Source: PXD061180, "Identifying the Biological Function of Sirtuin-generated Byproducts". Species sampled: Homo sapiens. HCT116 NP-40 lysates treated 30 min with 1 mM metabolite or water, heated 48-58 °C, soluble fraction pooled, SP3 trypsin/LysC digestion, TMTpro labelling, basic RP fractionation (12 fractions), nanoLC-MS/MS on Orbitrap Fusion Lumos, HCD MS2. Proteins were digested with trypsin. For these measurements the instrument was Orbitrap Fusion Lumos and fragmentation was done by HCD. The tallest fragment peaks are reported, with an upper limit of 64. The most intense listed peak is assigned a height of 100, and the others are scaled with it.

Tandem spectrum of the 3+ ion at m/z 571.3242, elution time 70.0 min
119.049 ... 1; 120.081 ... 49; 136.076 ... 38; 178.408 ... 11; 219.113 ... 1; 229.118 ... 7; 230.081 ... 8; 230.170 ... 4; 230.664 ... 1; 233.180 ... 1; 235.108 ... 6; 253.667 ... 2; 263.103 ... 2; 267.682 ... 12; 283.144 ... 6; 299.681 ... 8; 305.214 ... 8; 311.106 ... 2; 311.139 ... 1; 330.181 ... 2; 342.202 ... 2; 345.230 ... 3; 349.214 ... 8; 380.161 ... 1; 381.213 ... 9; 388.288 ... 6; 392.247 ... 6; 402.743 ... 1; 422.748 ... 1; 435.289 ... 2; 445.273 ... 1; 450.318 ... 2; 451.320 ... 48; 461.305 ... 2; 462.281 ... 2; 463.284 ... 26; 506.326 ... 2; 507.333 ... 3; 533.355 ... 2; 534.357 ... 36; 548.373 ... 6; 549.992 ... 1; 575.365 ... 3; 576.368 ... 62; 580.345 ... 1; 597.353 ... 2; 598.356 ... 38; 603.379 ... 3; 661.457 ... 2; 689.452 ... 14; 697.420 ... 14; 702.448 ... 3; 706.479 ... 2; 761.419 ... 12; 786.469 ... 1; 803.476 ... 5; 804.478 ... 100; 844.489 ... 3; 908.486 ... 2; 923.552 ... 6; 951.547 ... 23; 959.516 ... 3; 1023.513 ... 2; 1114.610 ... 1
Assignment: (tmtpro)-SALLDFYM(ox)K(tmtpro) (confidence 0.99)
From protein: Stalled ribosome sensor GCN1 (GCN1, Q92616)
Species: Homo sapiens
Stretches of unproven order: none
What each peak is: 120.081 imm. F, 136.076 imm. Y, 229.118 internal LD, 235.108 internal DF-28, 263.103 internal DF, 267.682 y2-64^2, 283.144 internal FY-28, 299.681 y2^2, 305.214 cleaved tag, 311.106 internal YM(ox), 311.139 internal FY, 342.202 internal LLD, 349.214 y3-64^2, 381.213 y3^2, 392.247 b1, 435.289 a2, 445.273 b2-18, 451.320 y1, 463.284 b2, 534.357 y2-64, 548.373 a3, 549.992 precursor-64^3, 576.368 b3, 580.345 y2-18, 598.356 y2, 661.457 a4, 689.452 b4, 697.420 y3-64, 761.419 y3, 786.469 b5-18, 804.478 b5, 844.489 y4-64, 908.486 y4, 923.552 a6, 951.547 b6, 959.516 y5-64, 1023.513 y5, 1114.610 b7